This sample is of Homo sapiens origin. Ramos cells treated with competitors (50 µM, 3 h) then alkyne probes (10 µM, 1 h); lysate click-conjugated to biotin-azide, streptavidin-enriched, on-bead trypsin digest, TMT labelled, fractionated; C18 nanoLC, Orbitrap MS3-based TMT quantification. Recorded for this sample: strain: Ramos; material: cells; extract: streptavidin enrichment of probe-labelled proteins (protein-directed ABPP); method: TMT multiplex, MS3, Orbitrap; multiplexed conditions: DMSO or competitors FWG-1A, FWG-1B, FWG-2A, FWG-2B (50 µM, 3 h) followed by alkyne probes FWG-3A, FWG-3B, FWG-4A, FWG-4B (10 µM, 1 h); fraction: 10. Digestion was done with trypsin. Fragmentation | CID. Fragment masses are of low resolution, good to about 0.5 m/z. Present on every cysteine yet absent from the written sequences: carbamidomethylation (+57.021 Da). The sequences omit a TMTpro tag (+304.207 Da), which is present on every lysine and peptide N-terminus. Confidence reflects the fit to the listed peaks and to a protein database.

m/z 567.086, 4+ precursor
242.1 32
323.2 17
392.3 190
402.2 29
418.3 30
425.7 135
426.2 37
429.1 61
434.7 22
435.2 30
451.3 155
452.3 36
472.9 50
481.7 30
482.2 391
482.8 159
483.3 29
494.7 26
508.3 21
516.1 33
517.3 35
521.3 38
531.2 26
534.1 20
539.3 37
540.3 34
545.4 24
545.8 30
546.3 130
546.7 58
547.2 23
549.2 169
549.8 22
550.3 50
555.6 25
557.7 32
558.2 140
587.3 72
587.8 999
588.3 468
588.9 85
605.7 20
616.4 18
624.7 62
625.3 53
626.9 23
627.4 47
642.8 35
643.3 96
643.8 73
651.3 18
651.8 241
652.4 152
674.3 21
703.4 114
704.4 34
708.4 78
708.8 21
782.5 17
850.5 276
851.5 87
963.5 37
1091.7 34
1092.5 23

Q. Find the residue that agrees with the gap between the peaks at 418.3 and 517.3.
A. The step is 99.0; valine (V) has residue mass 99.1 and matches it.

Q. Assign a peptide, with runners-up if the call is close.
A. IVGEFLQPGGYHVLK (confidence 99%)

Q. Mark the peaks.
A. 392.3 = y8^3, 418.3 = b1, 425.7 = b5^2, 451.3 = y1, 452.3 = y1+i, 482.2 = y5^2 or b6^2, 517.3 = b2, 539.3 = y7^2, 587.8 = y8^2, 651.8 = b10^2 or y9^2, 703.4 = b4, 704.4 = b4+i, 708.4 = y10^2, 782.5 = y4-H2O, 850.5 = b5, 1091.7 = b7, 1092.5 = b7+i